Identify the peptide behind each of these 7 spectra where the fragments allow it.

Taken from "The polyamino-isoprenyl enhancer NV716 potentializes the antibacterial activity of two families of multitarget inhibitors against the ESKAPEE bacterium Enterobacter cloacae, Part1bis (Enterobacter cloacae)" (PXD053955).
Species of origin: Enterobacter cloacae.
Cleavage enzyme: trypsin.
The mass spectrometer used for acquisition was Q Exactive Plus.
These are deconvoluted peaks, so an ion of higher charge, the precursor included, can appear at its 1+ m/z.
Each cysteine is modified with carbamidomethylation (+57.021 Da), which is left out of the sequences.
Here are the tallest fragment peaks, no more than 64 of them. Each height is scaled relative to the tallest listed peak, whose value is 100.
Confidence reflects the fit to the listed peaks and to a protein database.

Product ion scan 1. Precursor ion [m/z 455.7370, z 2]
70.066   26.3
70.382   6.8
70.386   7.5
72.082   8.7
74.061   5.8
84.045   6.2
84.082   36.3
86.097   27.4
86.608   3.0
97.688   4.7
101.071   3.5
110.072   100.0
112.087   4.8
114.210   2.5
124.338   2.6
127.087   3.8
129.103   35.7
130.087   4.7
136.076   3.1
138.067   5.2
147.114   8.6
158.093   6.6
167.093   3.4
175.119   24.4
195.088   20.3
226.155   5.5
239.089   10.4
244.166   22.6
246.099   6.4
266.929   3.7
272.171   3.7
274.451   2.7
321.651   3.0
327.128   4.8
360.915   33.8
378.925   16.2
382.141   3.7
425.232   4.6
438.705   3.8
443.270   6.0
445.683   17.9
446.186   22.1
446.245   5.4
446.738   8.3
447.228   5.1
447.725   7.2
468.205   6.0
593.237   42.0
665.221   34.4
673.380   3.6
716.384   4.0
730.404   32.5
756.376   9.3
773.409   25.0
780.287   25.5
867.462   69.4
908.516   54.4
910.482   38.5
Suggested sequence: HGCLPK(+43.01)R (0.50) / other (0.50)
Observed mass: 909.459 Da
Annotated peaks: y1 175.119; y3 443.270; y5 716.384; y6 773.409; b2 195.088; b4 468.205; y1-NH3 158.093; y6-NH3 756.376; a2 167.093; a3 327.128; prec-H2O^2 446.738; prec-NH3^2 447.228; immonium P 70.066; immonium L/I 86.097; immonium H 110.072; immonium R-NH3 112.087

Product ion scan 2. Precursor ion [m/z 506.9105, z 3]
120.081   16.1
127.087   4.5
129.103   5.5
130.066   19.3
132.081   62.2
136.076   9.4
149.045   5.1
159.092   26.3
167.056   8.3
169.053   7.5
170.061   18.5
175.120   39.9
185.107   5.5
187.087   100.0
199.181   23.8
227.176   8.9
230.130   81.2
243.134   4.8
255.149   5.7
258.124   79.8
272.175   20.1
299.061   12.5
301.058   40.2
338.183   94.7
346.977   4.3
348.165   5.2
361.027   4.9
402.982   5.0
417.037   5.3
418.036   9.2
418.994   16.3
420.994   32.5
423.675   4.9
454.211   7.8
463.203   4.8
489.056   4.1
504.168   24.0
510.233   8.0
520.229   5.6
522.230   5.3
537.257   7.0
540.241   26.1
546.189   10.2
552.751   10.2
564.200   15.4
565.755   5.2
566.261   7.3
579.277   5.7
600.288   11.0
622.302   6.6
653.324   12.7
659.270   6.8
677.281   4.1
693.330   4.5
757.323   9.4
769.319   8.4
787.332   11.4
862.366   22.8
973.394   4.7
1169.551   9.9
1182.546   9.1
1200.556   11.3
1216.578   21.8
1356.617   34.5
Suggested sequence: AWLLETQISDYR + an aluminium ion in place of three protons (+23.958 Da) (site open) (0.40) / other (0.60)
Observed mass: 1517.710 Da
Annotated peaks: y1 175.120; y2 338.183; y4 564.200; y5 677.281; b2 258.124; y4-H2O 546.189; y5-H2O 659.270; y6-H2O 787.332; y9-H2O^2 565.755; y10-H2O^2 622.302; a2 230.130; immonium Y 136.076; immonium W 159.092

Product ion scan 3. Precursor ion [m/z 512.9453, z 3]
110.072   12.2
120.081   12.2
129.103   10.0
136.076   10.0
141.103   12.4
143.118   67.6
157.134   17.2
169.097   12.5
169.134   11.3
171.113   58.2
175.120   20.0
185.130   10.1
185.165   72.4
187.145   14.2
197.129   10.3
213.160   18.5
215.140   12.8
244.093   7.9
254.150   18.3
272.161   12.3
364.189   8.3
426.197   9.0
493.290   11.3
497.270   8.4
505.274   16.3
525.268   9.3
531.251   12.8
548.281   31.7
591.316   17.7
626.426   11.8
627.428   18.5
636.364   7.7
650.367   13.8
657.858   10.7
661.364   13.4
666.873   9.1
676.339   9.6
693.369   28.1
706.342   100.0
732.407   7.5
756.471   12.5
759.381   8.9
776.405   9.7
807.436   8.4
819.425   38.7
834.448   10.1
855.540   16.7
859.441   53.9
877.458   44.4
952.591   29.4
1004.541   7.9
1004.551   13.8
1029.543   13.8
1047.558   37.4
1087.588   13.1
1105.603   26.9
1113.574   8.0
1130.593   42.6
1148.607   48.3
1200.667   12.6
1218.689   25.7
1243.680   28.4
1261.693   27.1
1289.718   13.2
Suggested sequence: unknown
Observed mass: 1535.814 Da

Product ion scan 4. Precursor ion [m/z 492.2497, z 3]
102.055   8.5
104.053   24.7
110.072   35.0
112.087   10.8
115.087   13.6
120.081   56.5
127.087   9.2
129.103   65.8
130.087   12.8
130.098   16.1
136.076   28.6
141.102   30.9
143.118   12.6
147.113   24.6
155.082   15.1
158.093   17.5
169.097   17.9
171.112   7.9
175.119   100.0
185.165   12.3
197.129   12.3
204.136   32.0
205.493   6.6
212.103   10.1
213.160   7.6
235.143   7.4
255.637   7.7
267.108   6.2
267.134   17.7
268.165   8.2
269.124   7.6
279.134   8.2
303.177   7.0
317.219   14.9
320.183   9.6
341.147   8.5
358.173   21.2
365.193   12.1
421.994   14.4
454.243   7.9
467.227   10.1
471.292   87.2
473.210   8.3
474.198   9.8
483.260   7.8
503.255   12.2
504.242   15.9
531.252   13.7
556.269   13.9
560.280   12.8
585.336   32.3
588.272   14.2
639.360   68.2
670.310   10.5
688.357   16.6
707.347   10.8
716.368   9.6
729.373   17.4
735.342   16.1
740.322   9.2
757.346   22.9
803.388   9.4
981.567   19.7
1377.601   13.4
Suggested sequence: KNDPTNSMNPGIGK selected as M+2 (0.90)
Formula: C60H101N19O22S
Bonds covered: 9 of 13
Observed mass: 1473.727 Da (M+2 peak)
Residues whose order the peaks leave open: K1-D3, P4-T5, P10-G11
Annotated peaks: y1 147.113; y2 204.136; y3 317.219; y5 471.292; y6 585.336; y7 716.368; b3 358.173; b5 556.269; b6 670.310; b7 757.346; y1-H2O 129.103; y1-NH3 130.087; b3-NH3 341.147; b7-NH3 740.322; PGI internal 268.165; NPG internal 269.124; immonium M 104.053

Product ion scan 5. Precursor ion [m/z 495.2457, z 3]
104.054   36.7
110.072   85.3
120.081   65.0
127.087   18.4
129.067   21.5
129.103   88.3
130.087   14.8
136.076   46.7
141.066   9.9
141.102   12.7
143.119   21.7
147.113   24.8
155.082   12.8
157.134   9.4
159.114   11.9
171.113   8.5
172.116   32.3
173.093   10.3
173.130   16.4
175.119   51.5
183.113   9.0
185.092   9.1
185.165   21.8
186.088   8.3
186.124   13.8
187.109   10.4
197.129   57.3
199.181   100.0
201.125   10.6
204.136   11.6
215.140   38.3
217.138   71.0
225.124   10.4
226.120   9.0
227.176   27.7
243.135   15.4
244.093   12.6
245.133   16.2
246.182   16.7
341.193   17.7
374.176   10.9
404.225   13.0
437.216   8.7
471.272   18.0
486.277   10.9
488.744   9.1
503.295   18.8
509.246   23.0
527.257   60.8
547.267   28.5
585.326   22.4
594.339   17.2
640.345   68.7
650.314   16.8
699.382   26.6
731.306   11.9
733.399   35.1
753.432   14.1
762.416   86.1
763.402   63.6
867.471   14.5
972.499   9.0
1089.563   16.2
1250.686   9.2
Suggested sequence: MLEDQNLIS(+27.99)AHGK (0.90)
Formula: C62H102N18O22S
Bonds covered: 9 of 12
Protein: Catabolite activator protein (crp, A0A094XFJ0)
Observed mass: 1482.715 Da
Residues whose order the peaks leave open: M1-L2, D4-Q5, S9-A10
Annotated peaks: y1 147.113; y2 204.136; y3 341.193; y5 527.257; y6 640.345; y7 753.432; y8 867.471; b2 245.133; b3 374.176; b6 731.306; y1-H2O 129.103; y1-NH3 130.087; y2-H2O 186.124; y2-NH3 187.109; y5-H2O 509.246; y10-NH3^2 547.267; a2 217.138; IS(+27.99)AH internal 437.216; immonium M 104.054; immonium H 110.072

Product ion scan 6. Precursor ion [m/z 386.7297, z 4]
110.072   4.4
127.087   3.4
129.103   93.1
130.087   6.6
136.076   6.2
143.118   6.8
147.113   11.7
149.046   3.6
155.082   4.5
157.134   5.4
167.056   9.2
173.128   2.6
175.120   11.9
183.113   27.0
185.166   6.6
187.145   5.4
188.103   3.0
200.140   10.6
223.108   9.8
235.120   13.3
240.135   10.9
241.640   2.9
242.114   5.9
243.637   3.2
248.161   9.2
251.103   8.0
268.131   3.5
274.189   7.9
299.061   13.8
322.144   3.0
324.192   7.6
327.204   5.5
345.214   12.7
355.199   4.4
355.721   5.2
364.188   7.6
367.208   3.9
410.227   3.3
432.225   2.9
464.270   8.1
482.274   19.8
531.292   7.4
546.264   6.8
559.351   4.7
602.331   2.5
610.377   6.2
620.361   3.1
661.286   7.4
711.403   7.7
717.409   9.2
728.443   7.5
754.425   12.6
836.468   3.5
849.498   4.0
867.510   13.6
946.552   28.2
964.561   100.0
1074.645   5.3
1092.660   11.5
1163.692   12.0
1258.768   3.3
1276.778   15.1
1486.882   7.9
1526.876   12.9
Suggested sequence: GQ(-17.03)VLAKPGSIKPHTK (0.65) / other (0.35)
Observed mass: 1542.890 Da
Annotated peaks: y1 147.113; y2 248.161; y4 482.274; y4^2 241.640; y8 867.510; y9 964.561; y10 1092.660; y11 1163.692; y12 1276.778; y14 1486.882; b3 268.131; y1-H2O 129.103; y1-NH3 130.087; y3-H2O 367.208; y8-H2O 849.498; y9-H2O 946.552; y10-H2O 1074.645; y12-H2O 1258.768; b3-NH3 251.103; b4-NH3 364.188; a3 240.135; PG-CO internal 127.087; PG internal 155.082; AK internal 200.140; PH internal 235.120; PGS internal 242.114; Q(-17.03)VL internal 324.192; PGSI internal 355.199; immonium H 110.072

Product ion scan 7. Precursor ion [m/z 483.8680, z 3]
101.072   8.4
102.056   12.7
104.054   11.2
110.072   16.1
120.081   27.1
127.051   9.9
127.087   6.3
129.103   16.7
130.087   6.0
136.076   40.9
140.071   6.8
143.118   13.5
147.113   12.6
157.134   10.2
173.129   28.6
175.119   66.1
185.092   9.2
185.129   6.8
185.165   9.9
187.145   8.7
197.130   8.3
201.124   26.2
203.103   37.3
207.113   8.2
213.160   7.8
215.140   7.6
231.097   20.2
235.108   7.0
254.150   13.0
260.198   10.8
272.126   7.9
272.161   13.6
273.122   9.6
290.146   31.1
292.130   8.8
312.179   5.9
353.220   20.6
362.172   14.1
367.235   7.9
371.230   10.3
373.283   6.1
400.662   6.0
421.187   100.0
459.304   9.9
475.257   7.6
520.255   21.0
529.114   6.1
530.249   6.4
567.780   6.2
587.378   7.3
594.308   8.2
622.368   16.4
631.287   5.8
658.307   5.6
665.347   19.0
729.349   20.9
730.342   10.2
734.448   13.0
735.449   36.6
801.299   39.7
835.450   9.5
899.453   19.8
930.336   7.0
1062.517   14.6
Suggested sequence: GDVLNYDEVMDR plus an aluminium ion in place of three protons (+23.958 Da), site not determined (0.90)
Observed mass: 1448.582 Da
Annotated peaks: y1 175.119; y2 290.146; y3 421.187; y4 520.255; b3 272.126; b7 801.299; b8 930.336; y2-NH3 273.122; y5-H2O 631.287; immonium E 102.056; immonium M 104.054; immonium Y 136.076